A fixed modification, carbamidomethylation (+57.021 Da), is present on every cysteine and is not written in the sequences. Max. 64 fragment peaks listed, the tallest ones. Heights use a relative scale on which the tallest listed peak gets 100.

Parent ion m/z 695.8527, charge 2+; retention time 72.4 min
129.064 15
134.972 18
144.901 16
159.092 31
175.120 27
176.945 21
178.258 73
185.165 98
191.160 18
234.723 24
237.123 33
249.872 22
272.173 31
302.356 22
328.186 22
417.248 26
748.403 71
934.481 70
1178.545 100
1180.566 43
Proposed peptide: LVDEWTFEVPR (99%)
PTMs: none
Precursor mass error: -1.5 ppm
Intensity explained: 58%
Backbone bonds with an ion: 6 of 10
Source protein: UDP-glucuronosyltransferase (Ugt2b35, Q8BJL9)
Location: 93-103
Protein's organism: Mus musculus
Observed mass: 1389.691 Da
Ion assignments: imm W at 159.092; y1+ at 175.120; a2+ at 185.165; y2+ at 272.173; b3+ at 328.186; y6+ at 748.403; y7+ at 934.481; y9+ at 1178.545

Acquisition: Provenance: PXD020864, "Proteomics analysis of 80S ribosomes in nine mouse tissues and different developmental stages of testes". Source species: Mus musculus. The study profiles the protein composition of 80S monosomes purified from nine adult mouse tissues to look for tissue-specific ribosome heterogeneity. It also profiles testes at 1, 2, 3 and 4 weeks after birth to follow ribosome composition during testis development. Proteolytic enzyme: trypsin. The peptide ions were fragmented by HCD; the mass spectrometer was Orbitrap Fusion Lumos.